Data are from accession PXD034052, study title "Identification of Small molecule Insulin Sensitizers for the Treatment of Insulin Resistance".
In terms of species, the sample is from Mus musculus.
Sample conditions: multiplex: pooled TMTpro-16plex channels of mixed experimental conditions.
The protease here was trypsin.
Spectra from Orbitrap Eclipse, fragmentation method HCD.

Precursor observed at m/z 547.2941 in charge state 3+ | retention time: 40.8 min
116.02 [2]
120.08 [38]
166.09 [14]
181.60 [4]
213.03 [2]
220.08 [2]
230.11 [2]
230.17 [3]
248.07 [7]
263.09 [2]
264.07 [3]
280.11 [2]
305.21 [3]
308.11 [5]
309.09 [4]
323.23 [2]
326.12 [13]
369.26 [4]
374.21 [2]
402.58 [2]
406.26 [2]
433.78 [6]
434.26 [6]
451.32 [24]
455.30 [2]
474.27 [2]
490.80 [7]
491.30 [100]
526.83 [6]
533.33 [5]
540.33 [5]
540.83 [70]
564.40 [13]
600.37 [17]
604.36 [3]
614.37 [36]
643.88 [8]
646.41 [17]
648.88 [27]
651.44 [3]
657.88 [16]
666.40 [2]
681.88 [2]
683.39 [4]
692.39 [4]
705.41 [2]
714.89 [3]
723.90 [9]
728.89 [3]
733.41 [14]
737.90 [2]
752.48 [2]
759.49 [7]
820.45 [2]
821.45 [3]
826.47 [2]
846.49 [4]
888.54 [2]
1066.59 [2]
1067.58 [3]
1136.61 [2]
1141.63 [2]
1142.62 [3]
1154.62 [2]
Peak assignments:
m/z 120.08: immonium F
m/z 166.09: y1
m/z 220.08: int SC(+57.02)-CO
m/z 248.07: int SC(+57.02)
m/z 305.21: intact tag
m/z 308.11: y2-H2O
m/z 326.12: y2
m/z 369.26: b1²⁺
m/z 433.78: b2²⁺
m/z 491.30: b3²⁺
m/z 540.83: b4²⁺
m/z 614.37: b5²⁺
m/z 648.88: b6-H2O²⁺
m/z 657.88: b6²⁺
m/z 728.89: b7-H2O²⁺
m/z 737.90: b7²⁺
What it could be:
- (+304.21)-K(+304.21)EDVFSC(+57.02)F	high, 99%
PTMs: a TMTpro tag on the N-terminus, a TMTpro tag on K1 and carbamidomethylation on C7 | Calculated monoisotopic mass: 1638.8573 Da | Explained intensity: 60% | Organism: Mus musculus | Measured neutral mass: 1638.860 Da